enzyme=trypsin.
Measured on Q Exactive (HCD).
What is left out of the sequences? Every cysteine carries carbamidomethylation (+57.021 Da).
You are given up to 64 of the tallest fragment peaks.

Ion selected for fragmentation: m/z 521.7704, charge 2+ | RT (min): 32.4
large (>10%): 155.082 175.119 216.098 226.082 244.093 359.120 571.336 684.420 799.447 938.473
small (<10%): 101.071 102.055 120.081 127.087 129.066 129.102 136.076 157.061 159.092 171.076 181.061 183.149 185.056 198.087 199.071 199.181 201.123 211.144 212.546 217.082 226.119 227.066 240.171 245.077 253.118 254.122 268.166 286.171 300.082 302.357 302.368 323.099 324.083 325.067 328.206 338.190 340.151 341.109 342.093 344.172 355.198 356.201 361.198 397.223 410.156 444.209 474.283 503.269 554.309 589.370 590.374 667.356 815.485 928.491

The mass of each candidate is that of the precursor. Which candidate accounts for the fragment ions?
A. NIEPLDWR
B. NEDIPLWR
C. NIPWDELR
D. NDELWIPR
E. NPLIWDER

B = NEDIPLWR.

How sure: high
Labelled peaks: 102.055 imm(E); 159.092 imm(W); 175.119 y1; 183.149 internal IP-CO; 211.144 internal IP; 216.098 a2; 217.082 internal ED-CO; 226.082 b2-H2O; 227.066 b2-NH3; 244.093 b2; 245.077 internal ED; 286.171 y4++; 341.109 b3-H2O; 342.093 b3-NH3; 344.172 y2-NH3; 359.120 b3; 361.198 y2; 397.223 internal PLW; 474.283 y3; 554.309 y4-NH3; 571.336 y4; 684.420 y5; 799.447 y6; 928.491 y7